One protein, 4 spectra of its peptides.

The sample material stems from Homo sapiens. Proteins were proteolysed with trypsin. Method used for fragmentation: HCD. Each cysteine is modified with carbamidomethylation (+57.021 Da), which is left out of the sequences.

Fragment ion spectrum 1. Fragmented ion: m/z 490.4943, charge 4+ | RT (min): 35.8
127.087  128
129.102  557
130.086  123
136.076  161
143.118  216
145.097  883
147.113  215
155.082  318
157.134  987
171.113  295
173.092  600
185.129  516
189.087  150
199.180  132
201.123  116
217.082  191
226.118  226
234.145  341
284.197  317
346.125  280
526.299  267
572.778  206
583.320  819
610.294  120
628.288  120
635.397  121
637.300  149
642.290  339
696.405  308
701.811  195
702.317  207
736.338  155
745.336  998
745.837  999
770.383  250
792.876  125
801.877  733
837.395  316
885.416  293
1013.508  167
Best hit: LATALSEEMKDKGGYMSK - confident
Marked peaks:
745.84,y13^2+ isotope
745.34,y13^2+
157.13,a2
145.10,int AT-28
801.88,y14^2+
173.09,int AT
129.10,y1-18
185.13,b2
234.15,y2
642.29,y6
155.08,int AT-18
837.40,y15^2+
885.42,y8
346.13,int SEE
770.38,y7
147.11,y1
572.78,y10^2+
217.08,int SE
1013.51,y9
136.08,immonium Y
736.34,y13-18^2+
189.09,int SE-28
637.30,y11^2+
792.88,y14-18^2+
130.09,y1-17
628.29,y11-18^2+
201.12,int LS

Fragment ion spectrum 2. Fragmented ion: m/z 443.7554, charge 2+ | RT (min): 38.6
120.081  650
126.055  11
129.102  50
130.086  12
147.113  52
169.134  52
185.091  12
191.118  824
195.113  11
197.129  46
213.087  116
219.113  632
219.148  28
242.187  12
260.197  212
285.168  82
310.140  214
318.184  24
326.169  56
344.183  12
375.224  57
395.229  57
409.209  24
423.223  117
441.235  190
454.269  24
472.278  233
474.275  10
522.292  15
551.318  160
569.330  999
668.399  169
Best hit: AFVPPDLK - confident
Marked peaks:
569.33,y5
191.12,a2
120.08,immonium F
219.11,b2
472.28,y4
310.14,int PPD
260.20,y2
668.40,y6
551.32,y5-18
423.22,int PPDL
213.09,int PD
285.17,y5^2+
375.22,y3
326.17,int PDL
147.11,y1
169.13,int VP-28
129.10,y1-18
197.13,int VP
409.21,int VPPD
454.27,y4-18
318.18,b3
130.09,y1-17
242.19,y2-18
185.09,int PD-28
195.11,int PP

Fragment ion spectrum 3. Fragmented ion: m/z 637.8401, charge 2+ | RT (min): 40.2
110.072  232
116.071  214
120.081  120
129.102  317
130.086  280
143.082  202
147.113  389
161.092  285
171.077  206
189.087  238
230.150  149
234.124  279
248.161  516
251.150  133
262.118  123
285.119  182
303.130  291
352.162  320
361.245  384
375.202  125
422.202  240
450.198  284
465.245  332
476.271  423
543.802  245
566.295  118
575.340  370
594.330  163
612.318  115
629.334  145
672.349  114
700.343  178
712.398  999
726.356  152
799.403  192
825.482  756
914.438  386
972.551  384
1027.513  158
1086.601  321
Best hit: STNFLHVDITK - confident
Marked peaks:
712.40,y6
825.48,y7
248.16,y2
476.27,y4
147.11,y1
914.44,b8
361.25,y3
972.55,y8
575.34,y5
465.25,int LHVD
1086.60,y9
352.16,int HVD
129.10,y1-18
303.13,b3
161.09,a2
450.20,b4
130.09,y1-17
234.12,int NF-28
543.80,y9^2+
422.20,a4
189.09,b2
110.07,immonium H
171.08,b2-18
799.40,b7
285.12,b3-18
700.34,b6
594.33,y10^2+
1027.51,b9
230.15,y2-18
251.15,int LH
375.20,int NFL
262.12,int NF
120.08,immonium F
672.35,a6

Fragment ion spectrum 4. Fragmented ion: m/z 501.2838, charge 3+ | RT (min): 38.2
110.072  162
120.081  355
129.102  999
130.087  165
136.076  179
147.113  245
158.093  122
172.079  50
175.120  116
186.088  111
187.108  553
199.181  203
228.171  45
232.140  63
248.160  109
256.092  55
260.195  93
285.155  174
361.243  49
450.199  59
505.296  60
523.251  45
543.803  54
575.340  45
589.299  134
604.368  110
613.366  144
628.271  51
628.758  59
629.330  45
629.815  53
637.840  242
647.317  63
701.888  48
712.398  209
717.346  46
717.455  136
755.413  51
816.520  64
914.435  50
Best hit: VKSTNFLHVDITK - confident
Marked peaks:
129.10,y1-18
120.08,immonium F
147.11,y1
637.84,y11^2+
712.40,y6
130.09,y1-17
110.07,immonium H
248.16,y2
450.20,int STNF
543.80,y9^2+
361.24,y3
701.89,y12^2+
629.33,y11-17^2+
575.34,y5
228.17,b2

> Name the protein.
1-acylglycerol-3-phosphate O-acyltransferase PNPLA3 (PNPLA3, Q9NST1).

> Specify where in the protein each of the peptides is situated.
VKSTNFLHVDITK (197-209), STNFLHVDITK (199-209), AFVPPDLK (225-232), LATALSEEMKDKGGYMSK (324-341).

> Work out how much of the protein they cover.
The covered part amounts to 39 of 481 residues (8%).